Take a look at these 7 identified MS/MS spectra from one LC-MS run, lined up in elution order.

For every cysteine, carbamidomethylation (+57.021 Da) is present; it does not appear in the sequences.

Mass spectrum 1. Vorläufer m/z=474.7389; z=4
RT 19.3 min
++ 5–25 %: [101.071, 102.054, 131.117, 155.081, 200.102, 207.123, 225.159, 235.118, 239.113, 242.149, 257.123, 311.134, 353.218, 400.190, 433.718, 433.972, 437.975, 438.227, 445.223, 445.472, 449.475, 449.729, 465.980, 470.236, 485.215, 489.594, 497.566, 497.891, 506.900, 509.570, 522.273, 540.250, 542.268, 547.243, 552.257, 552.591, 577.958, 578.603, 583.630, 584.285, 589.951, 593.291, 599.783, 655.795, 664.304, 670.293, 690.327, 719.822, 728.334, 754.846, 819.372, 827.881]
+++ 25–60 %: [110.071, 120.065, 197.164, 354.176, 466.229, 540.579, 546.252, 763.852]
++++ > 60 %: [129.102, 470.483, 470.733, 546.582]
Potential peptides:
- KIQAQEDREKGQMPHT - 99%
From protein: Mitochondrial import inner membrane translocase subunit TIM16 (PAM16, Q9Y3D7); Taxon: Homo sapiens; Precursor neutral mass: 1894.926 Da
Matched peaks:
y1 120.07
y2 257.12
y3 354.18
y4 485.22
y6 670.29
y9^2 542.27
y10^2 599.78
y10^3 400.19
y11^2 664.30
y12^2 728.33
y13^2 763.85
y13^3 509.57
y14^2 827.88
y14^3 552.26
y15^3 589.95
y1-H2O 102.05
y2-H2O 239.11
y11-NH3^2 655.80
y12-NH3^2 719.82
y13-H2O^2 754.85
y14-NH3^2 819.37
b2-NH3 225.16
b3-NH3 353.22
parent-H2O^4 470.24
parent-NH3^4 470.48
internal QA 200.10
internal PH-CO 207.12
internal PH 235.12
internal IQ 242.15
internal KGQM 445.22
imm(Q) 101.07
imm(H) 110.07
parent-NH3^4 isotope 470.73
y14^3 isotope 552.59

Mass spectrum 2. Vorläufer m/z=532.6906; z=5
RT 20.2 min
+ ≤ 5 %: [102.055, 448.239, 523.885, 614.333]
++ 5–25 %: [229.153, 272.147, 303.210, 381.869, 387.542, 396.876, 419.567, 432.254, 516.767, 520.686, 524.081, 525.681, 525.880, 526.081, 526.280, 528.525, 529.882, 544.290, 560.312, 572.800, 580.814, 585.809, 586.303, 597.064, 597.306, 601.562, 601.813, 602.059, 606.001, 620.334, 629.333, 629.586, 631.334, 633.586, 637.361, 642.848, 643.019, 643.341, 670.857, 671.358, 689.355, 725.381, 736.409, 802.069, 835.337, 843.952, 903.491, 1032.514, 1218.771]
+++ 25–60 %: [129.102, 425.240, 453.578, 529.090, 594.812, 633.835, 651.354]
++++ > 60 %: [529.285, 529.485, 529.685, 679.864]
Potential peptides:
- KKTETQEKNTLPTKETIEQEKR - 99%
From protein: Thymosin beta-10 (TMSB10, P63313); Taxon: Homo sapiens; Precursor neutral mass: 2658.417 Da
Matched peaks:
y2 303.21
y3 432.25
y4 560.31
y5 689.36
y7 903.49
y8^2 516.77
y9^2 580.81
y9^3 387.54
y10^2 631.33
y11^2 679.86
y11^3 453.58
y12^2 736.41
y14^2 843.95
b2^2 129.10
b9^2 544.29
b10^2 594.81
b10^3 396.88
b11^2 651.35
y4-NH3^2 272.15
y11-H2O^2 670.86
y11-NH3^2 671.36
b10-H2O^2 585.81
b10-NH3^2 586.30
b11-NH3^2 642.85
parent-H2O^5 529.09
parent-NH3^5 529.29
imm(E) 102.06
parent-NH3^5 isotope 529.49
parent-NH3^5 2nd isotope 529.69
parent-NH3^5 3rd isotope 529.88

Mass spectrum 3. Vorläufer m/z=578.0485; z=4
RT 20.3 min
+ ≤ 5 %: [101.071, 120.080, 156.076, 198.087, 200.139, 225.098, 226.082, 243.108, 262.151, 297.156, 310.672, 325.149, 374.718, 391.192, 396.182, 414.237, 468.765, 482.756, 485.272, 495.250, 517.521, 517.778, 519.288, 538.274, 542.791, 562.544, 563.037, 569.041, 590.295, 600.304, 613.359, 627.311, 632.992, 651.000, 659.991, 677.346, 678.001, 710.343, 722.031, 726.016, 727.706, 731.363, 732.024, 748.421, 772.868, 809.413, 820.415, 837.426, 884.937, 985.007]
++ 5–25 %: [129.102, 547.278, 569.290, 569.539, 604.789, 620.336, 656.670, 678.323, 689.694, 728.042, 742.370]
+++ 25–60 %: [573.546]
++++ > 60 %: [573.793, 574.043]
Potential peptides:
- QNVAKEGVKFDESEKTKESR - 99%
From protein: Endoplasmin (HSP90B1, P14625); Taxon: Homo sapiens; Precursor neutral mass: 2308.165 Da
Matched peaks:
y2 262.15
y3 391.19
y4 519.29
y5 620.34
y5^2 310.67
y6^2 374.72
y8^2 482.76
y9^2 547.28
y10^2 604.79
y11^2 678.32
y12^2 742.37
y12^3 495.25
y14^2 820.42
y15^2 884.94
y15^3 590.30
y16^3 632.99
y17^3 656.67
y18^3 689.69
y18^4 517.52
y19^3 727.71
b2 243.11
y9-H2O^2 538.27
b2-H2O 225.10
b2-NH3 226.08
b3-NH3 325.15
b4-NH3 396.18
b7-NH3 710.34
b8-NH3 809.41
b9-H2O^2 468.77
b10-NH3^2 542.79
b11-NH3^2 600.30
b14-NH3^2 772.87
a1 101.07
parent-H2O^4 573.55
parent-NH3^4 573.79
internal AK 200.14
internal KEGV 414.24
imm(F) 120.08
parent-NH3^4 isotope 574.04
y19^3 isotope 728.04

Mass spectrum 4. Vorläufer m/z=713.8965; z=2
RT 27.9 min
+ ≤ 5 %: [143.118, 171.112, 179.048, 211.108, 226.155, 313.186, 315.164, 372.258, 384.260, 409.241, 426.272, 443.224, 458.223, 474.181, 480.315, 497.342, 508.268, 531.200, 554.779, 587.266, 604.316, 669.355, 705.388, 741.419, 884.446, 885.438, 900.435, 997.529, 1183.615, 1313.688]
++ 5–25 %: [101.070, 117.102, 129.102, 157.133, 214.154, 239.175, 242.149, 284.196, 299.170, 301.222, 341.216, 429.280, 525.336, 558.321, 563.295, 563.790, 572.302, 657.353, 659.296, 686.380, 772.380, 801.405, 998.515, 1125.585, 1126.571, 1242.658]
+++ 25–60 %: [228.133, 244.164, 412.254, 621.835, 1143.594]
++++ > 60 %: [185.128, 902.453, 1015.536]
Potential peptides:
- LAVQITDQEGKPK - 99%
From protein: Filamin-B (FLNB, O75369); Taxon: Homo sapiens; Precursor neutral mass: 1425.778 Da
Matched peaks:
y2 244.16
y3 372.26
y4 429.28
y5 558.32
y6 686.38
y7 801.41
y8 902.45
y9 1015.54
y9^2 508.27
y10 1143.59
y10^2 572.30
y11 1242.66
y11^2 621.84
y12 1313.69
y12^2 657.35
b2 185.13
b3 284.20
b4 412.25
b5 525.34
b9 998.52
b11 1183.62
y1-H2O 129.10
y2-H2O 226.16
y6-NH3 669.36
y8-H2O 884.45
y9-H2O 997.53
y10-H2O 1125.59
y10-NH3 1126.57
y10-H2O^2 563.30
y10-NH3^2 563.79
a2 157.13
a4 384.26
a5 497.34
parent-NH3^2 705.39
internal AV-CO 143.12
internal AV 171.11
internal QI-CO 214.15
internal VQ 228.13
internal QI 242.15
internal AVQ 299.17
internal EGK 315.16
internal VQI 341.22
internal QEGK 443.22
internal QITD 458.22
internal TDQE 474.18
imm(Q) 101.07

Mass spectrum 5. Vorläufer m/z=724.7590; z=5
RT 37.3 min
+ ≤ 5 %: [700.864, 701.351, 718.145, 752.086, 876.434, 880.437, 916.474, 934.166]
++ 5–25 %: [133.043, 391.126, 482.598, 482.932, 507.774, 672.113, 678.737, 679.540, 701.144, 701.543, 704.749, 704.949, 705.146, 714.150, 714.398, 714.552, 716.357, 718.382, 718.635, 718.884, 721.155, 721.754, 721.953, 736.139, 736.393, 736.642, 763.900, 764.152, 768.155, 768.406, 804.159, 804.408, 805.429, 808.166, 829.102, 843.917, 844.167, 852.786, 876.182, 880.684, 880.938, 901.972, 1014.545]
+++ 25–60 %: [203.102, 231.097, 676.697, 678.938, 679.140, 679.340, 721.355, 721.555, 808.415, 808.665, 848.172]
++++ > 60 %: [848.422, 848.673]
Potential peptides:
- TECCQAADKAACLLPKLDELRDEGKASSAKQR - 90%
From protein: Albumin (ALB, P02768); Taxon: Homo sapiens; Precursor neutral mass: 3618.759 Da
Matched peaks:
y13^3 482.60
y16^2 901.97
y18^2 1014.55
y18^3 676.70
y19^3 714.40
y20^3 752.09
y21^3 805.43
y22^3 829.10
y23^3 852.79
y30^5 678.74
b2 231.10
b3 391.13
a2 203.10
parent-H2O^5 721.16
parent-NH3^5 721.36
imm(C(cam)) 133.04
y13^3 isotope 482.93
y30^5 isotope 678.94
y30^5 2nd isotope 679.14
y30^5 3rd isotope 679.34
parent-NH3^5 isotope 721.56
parent-NH3^5 2nd isotope 721.75
parent-NH3^5 3rd isotope 721.95

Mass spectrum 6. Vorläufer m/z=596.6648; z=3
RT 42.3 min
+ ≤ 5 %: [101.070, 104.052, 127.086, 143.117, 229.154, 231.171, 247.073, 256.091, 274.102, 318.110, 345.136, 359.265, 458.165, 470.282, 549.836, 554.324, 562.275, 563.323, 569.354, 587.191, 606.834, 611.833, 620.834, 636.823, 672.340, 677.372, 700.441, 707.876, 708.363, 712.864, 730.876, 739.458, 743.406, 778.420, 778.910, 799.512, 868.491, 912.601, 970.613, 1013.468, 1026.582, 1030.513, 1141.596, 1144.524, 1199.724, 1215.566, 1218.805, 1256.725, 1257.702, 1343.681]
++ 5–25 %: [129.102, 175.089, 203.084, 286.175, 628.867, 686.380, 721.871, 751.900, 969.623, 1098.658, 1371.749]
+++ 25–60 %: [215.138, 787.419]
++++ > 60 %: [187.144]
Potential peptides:
- TIAMDGTEGLVRGQKVL - 90%
From protein: ATP synthase F(1) complex subunit beta, mitochondrial (ATP5F1B, P06576); Taxon: Homo sapiens; Precursor neutral mass: 1786.973 Da
Matched peaks:
y2 231.17
y3 359.27
y6 700.44
y7 799.51
y8 912.60
y9 969.62
y10 1098.66
y10^2 549.84
y12 1256.73
y12^2 628.87
y13 1371.75
y13^2 686.38
y14^2 751.90
y15^2 787.42
b2 215.14
b3 286.18
y13-H2O^2 677.37
y15-H2O^2 778.42
y15-NH3^2 778.91
a2 187.14
internal AM-CO 175.09
internal AM 203.08
internal MD 247.07
internal DGT-H2O 256.09
internal DGT 274.10
internal AMD 318.11
internal RGQK 470.28
imm(Q) 101.07
imm(M) 104.05

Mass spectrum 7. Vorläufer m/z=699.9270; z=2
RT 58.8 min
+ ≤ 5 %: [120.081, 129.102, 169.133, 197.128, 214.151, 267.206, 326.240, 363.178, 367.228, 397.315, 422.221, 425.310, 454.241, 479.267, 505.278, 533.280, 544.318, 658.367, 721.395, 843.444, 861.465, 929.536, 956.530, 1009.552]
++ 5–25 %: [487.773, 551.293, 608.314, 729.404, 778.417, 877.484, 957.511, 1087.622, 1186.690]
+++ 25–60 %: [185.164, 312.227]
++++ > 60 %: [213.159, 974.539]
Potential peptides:
- VIVIPVGIGPHANL - 99%
From protein: von Willebrand factor (VWF, P04275); Taxon: Homo sapiens; Precursor neutral mass: 1397.839 Da
Matched peaks:
y4 454.24
y5 551.29
y6 608.31
y7 721.40
y8 778.42
y9 877.48
y10 974.54
y10^2 487.77
y11 1087.62
y11^2 544.32
y12 1186.69
b2 213.16
b3 312.23
b4 425.31
y10-NH3 957.51
a2 185.16
a4 397.32
internal PV-CO 169.13
internal PV 197.13
internal IVI 326.24
internal GPHA 363.18

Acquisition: The biological material was derived from Homo sapiens. The fragmentation method was HCD.